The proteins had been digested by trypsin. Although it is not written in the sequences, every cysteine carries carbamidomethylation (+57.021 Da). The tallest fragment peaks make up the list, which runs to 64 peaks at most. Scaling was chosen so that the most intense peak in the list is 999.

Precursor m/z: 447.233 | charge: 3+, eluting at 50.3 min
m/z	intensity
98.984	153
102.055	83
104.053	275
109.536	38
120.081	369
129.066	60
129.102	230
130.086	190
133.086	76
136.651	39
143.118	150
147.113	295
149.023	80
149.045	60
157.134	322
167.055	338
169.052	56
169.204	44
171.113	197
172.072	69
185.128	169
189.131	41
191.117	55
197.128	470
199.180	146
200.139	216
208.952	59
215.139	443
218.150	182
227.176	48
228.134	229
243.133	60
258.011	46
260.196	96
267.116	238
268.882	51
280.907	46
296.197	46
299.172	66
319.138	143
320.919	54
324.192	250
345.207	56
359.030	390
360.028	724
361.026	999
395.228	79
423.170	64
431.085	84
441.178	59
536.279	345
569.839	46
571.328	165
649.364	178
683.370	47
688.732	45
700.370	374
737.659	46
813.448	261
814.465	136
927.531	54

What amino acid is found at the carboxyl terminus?
Lysine, symbol K.

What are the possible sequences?
1) NLAFNMLGNFAK - 99%

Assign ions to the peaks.
104.053  imm M
120.081  imm F
129.102  y1-H2O
130.086  y1-NH3
147.113  y1
200.139  a2
218.150  y2
228.134  b2
299.172  b3
319.138  internal GNF
536.279  y5
649.364  y6

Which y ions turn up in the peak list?
y1, y2, y5 and y6.

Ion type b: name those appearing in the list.
b2 and b3.